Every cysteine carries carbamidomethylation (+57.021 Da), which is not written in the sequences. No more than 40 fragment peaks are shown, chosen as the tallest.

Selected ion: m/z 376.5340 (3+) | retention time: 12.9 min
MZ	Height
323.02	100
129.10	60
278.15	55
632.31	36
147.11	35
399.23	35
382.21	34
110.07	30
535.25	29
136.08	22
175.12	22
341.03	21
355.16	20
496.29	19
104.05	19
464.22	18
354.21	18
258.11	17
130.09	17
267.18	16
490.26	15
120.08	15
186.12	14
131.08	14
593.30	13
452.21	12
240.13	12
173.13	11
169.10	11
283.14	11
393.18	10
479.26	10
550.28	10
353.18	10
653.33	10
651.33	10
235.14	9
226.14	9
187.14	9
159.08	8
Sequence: GKVNPPAADMK, probability 0.99
Mods: none
Theoretical neutral mass: 1126.5805 Da
Precursor mass error: -0.3 ppm
Intensity explained: 57%
Backbone bonds with an ion: 8 of 10
Protein: GLIPR1-like protein 1 (GLIPR1L1, Q6UWM5)
Protein positions: 46-56
Species: Homo sapiens
Fragment annotation:
* 129.10 = y1-H2O
* 278.15 = y2
* 632.31 = y6
* 147.11 = y1
* 399.23 = b4
* 382.21 = b4-NH3
* 535.25 = y5
* 355.16 = internal PAAD
* 496.29 = b5
* 104.05 = Imm-M
* 464.22 = y4
* 258.11 = internal AAD
* 130.09 = y1-NH3
* 267.18 = b3-H2O
* 186.12 = b2
* 452.21 = internal PPAAD
* 240.13 = b5-NH3++
* 169.10 = b2-NH3
* 393.18 = y3
* 479.26 = b5-NH3

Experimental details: Sampled organism(s): Homo sapiens. The sample: material: ejaculated spermatozoa. The proteins underwent trypsin digestion. The data were collected using HCD fragmentation.